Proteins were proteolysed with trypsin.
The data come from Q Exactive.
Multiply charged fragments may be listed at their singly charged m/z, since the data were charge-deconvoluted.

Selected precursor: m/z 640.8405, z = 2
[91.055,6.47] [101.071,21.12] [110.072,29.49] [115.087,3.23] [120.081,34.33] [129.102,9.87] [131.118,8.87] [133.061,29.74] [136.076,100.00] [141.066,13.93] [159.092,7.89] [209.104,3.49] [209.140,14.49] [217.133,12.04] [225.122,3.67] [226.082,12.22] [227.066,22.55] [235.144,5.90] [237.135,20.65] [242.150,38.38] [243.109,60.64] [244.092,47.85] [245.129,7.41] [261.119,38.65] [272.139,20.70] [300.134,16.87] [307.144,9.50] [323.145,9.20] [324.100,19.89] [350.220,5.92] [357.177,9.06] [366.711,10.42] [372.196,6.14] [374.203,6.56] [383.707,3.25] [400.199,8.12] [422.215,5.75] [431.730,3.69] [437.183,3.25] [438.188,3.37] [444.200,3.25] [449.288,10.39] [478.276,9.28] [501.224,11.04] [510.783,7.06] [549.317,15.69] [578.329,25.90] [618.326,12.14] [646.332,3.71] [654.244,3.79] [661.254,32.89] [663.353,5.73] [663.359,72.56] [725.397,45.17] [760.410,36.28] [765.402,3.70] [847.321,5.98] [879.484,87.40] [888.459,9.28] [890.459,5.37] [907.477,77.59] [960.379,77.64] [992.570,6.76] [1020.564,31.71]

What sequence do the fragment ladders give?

Precursor (2+) at m/z 640.8405: neutral mass 1279.666 Da.

y fragments, read from the C-terminus, starting with one water and one proton (19.018):
y1 133.061: +114.043 = N
y2 261.119: +128.058 = Q
y3 374.203: +113.084 = L/I
y5 618.326: +244.123 = perhaps F + P, or L/I + M (order unknown)
Going from the last y ion to the whole peptide (MH+): 662.35 = a gap, left open

b series from the N-terminal end, starting value H+ (1.007):
b2 242.150: +241.143 = perhaps L/I + Q (order unknown)
b4 478.276: +236.126 = perhaps H + V (order unknown)
b5 549.317: +71.041 = A
b6 663.359: +114.042 = N
b7 760.410: +97.051 = P
b8 907.477: +147.067 = F
b9 1020.564: +113.087 = L/I
Beyond the last b ion, up to the whole peptide (MH+, less water): 242.10 = perhaps N + Q (order unknown)

Result: {241.143}{236.126}ANPFLQN, incomplete where a mass is shown. Read L as L or I.

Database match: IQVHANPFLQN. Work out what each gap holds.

IQ accounts for the 241.143 gap (calc. 241.143).
VH accounts for the 236.126 gap (calc. 236.127).
Whole peptide: calculated 1279.667 Da, measured 1279.666.

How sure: 99%
Marked peaks: y1 = 133.061 | y2 = 261.119 | y3 = 374.203 | y5 = 618.326 | b2 = 242.150 | b4 = 478.276 | b5 = 549.317 | b6 = 663.359 | b7 = 760.410 | b8 = 907.477 | b9 = 1020.564 | b9++ = 510.783 | y2-H2O = 243.109 | y2-NH3 = 244.092 | y3-NH3 = 357.177 | b2-NH3 = 225.122 | b6-NH3 = 646.332 | b7-NH3++ = 372.196 | b8-NH3 = 890.459 | a8 = 879.484 | a9 = 992.570 | int(HAN) = 323.145 | int(VHAN) = 422.215 | immonium Q = 101.071 | immonium H = 110.072 | immonium F = 120.081